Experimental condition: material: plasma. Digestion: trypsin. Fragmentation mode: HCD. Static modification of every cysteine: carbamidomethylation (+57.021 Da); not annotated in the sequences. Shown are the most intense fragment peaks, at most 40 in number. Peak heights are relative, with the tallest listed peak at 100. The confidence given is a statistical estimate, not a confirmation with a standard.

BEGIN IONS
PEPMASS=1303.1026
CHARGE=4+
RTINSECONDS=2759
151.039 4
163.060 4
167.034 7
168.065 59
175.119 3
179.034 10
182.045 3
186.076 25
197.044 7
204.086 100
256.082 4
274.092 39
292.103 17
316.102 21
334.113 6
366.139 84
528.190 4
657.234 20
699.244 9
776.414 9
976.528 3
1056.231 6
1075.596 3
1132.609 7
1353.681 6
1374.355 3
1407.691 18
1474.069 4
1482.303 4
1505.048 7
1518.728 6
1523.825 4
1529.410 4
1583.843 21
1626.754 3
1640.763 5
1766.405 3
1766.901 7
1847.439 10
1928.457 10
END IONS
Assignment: unidentified
Measured neutral mass: 5208.381 Da